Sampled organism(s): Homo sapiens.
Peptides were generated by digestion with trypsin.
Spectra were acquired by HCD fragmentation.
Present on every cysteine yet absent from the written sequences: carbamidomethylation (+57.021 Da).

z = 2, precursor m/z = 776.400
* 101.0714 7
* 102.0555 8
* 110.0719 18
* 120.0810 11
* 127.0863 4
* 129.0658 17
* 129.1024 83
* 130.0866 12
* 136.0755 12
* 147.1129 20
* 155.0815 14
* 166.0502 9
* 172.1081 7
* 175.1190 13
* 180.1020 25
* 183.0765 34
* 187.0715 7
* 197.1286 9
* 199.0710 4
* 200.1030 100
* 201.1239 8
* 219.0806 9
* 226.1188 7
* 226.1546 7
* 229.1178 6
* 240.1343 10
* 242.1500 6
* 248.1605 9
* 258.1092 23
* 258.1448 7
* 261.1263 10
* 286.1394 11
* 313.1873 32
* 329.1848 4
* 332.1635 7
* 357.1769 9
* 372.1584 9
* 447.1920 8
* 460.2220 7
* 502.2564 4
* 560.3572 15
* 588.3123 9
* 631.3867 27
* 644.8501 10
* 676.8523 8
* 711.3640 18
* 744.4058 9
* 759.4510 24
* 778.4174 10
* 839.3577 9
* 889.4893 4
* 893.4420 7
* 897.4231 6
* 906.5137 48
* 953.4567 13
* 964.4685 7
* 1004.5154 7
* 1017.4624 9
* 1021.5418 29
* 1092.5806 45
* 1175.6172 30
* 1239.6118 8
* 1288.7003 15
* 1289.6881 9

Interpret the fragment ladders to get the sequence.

Since the precursor at m/z 776.400 has charge 2+, its neutral mass is 1550.785 Da.

The y series is read from the C-terminus and starts from water plus a proton (19.018):
y1 147.1129: +128.0951 = K
y2 248.1605: +101.0476 = T
y 560.3572: +312.1967 = maybe R + R
y 631.3867: +71.0295 = A
y 759.4510: +128.0643 = Q
y 906.5137: +147.0627 = F
y 1021.5418: +115.0281 = D
y 1092.5806: +71.0388 = A
y 1239.6118: +147.0312 = M(+15.99)
Interval from the last y ion to the full peptide (MH+): 312.18 = a gap, left open

b series (read from the N-terminus; start 1.007, a proton):
b2 200.1030: +199.0957 = perhaps A + Q (order unknown)
b3 313.1873: +113.0843 = L/I
b4 460.2220: +147.0347 = M(+15.99)

Reading, N- to C-terminus: <199.0957>LM(ox)ADFQA<312.1967>TK (unresolved stretches are given as masses). Read L as L or I.

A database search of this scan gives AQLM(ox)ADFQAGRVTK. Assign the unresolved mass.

AQ accounts for the 199.0957 gap (calc. 199.096).
GRV accounts for the 312.1967 gap (calc. 312.191).
Peptide mass: 1550.788 Da (calculated).

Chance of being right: 99%
Peaks accounted for: 147.1129 y1; 248.1605 y2; 560.3572 y5; 631.3867 y6; 759.4510 y7; 906.5137 y8; 1021.5418 y9; 1092.5806 y10; 1239.6118 y11; 676.8523 y12++; 200.1030 b2; 313.1873 b3; 460.2220 b4; 129.1024 y1-H2O; 130.0866 y1-NH3; 889.4893 y8-NH3; 1004.5154 y9-NH3; 1175.6172 y11-CH4SO; 1288.7003 y12-CH4SO; 644.8501 y12-CH4SO++; 183.0765 b2-NH3; 172.1081 a2; 744.4058 prec-CH4SO++; 129.0658 int. AG; 187.0715 int. AD; 201.1239 int. VT; 219.0806 int. M(ox)A; 242.1500 int. QL; 261.1263 int. LM(ox); 332.1635 int. LM(ox)A; 447.1920 int. LM(ox)AD; 101.0714 imm(Q); 120.0810 imm(F)